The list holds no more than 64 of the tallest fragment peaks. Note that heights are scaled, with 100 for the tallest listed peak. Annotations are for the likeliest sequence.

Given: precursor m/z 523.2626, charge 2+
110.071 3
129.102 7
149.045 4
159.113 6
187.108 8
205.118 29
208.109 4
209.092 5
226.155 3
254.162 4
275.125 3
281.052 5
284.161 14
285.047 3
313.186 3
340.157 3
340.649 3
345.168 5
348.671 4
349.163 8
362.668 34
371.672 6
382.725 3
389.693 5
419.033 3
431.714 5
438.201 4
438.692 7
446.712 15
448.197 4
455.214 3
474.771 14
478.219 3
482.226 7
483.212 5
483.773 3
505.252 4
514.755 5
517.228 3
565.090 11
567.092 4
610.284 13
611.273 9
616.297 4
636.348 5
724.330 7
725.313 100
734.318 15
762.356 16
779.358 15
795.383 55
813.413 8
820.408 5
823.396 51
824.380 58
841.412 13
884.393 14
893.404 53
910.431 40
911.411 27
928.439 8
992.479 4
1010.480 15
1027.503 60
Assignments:
ion	m/z
b6-NH3	725.31
b7-NH3	824.38
b7-H2O	823.40
b8-H2O	910.43
b6-H2O²⁺	362.67
y2	205.12
b8-NH3	911.41
b7	841.41
b5-H2O	610.28
b5-NH3	611.27
y2-H2O	187.11
b8	928.44
a7	813.41
b4-H2O	482.23
b6-H2O	724.33
b6²⁺	371.67
b3-H2O	345.17
b2-NH3	209.09
y7	820.41
p-NH3²⁺	514.76
b4-NH3	483.21
b2-H2O	208.11
immonium H	110.07
HH internal	275.13
HHQN internal	517.23
Peptide: QPHHQNVSV
Confidence: 0.99
Other contenders: n/a
Modifications: none; Chemical formula: C44H68N16O14; Monoisotopic mass: 1044.5101 Da; Precursor mass error: +0.5 ppm; Share of listed intensity explained: 53%; Protein: Twisted gastrulation protein homolog 1 (TWSG1, Q9GZX9); Position in protein: 142-150; Species: Homo sapiens; Measured neutral mass: 1044.511 Da; Residues the ladder does not order: Q1-P2, H3-N6

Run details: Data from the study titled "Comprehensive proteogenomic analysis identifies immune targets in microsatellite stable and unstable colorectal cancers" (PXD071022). Sample source (organism): Homo sapiens. Experimental condition: material: primary tumor tissue (colon); clinical group: colorectal adenocarcinoma; extract: HLA class I peptides (W6/32 immunoprecipitation). The peptides were not produced by a protease digestion step. Acquisition was done on Orbitrap Ascend.